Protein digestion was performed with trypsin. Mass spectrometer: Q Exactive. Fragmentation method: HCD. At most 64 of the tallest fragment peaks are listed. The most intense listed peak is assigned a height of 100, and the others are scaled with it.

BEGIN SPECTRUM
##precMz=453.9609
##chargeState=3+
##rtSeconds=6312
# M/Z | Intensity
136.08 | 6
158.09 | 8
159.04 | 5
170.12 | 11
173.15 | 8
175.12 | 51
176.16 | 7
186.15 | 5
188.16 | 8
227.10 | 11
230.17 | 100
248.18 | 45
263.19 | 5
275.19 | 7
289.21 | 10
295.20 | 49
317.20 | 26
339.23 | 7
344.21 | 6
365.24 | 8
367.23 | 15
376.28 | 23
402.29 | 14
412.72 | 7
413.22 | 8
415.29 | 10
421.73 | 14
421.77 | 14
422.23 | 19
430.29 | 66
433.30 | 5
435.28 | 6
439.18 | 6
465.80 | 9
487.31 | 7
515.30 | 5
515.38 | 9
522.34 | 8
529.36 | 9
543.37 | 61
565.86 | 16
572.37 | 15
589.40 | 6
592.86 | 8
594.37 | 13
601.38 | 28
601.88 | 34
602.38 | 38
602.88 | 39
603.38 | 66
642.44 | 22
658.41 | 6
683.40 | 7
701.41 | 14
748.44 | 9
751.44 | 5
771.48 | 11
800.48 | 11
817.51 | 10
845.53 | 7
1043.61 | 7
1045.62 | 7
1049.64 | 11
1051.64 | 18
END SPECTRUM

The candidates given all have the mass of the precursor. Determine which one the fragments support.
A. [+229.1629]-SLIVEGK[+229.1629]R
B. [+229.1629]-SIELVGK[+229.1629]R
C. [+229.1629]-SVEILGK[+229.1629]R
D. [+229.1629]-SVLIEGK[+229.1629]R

It is A, [+229.1629]-SLIVEGK[+229.1629]R.

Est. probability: 0.99
Peak annotations:
- y1, 175.12
- y3, 589.40
- y3^2, 295.20
- y5, 817.51
- y6^2, 465.80
- y7^2, 522.34
- b1, 317.20
- b2, 430.29
- b3, 543.37
- b4, 642.44
- b5, 771.48
- y1-NH3, 158.09
- y3-NH3, 572.37
- y4-NH3, 701.41
- y5-NH3, 800.48
- a1, 289.21
- a2, 402.29
- a3, 515.38
- tag ion, 230.17